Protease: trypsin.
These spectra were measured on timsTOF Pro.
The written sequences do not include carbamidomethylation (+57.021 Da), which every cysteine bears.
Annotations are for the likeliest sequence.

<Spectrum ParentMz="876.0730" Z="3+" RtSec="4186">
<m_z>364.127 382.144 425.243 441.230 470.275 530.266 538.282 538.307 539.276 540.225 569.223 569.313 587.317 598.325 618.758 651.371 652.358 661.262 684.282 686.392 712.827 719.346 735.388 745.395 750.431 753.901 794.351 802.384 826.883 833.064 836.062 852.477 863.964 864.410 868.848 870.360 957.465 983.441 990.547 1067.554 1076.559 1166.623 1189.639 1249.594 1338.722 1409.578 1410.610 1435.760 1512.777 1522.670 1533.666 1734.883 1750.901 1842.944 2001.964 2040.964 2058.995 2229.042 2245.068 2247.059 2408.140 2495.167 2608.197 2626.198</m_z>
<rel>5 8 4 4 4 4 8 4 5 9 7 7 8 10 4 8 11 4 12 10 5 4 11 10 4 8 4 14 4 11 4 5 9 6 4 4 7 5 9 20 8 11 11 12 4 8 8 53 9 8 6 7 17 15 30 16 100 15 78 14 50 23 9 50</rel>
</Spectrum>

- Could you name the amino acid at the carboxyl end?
  K, lysine.

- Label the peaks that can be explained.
  470.275 (y4+); 598.325 (y5+); 735.388 (y6+); 1076.559 (y10+); 1189.639 (y11+); 1512.777 (y13+); 863.964 (y15++); 2001.964 (y17+); 2058.995 (y18+); 2245.068 (y19+); 2408.140 (y20+); 2495.167 (y21+); 382.144 (b3+); 530.266 (y10-NH3++); 2040.964 (y18-H2O+); 364.127 (b3-H2O+); 2626.198 (precursor+)

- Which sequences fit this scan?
  MSYWGCDLTHWIQGGVHQHSVK
Certainty: confident, 99%
Alternative assignments: -

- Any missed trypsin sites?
  Count: 0.

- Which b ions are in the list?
  b3.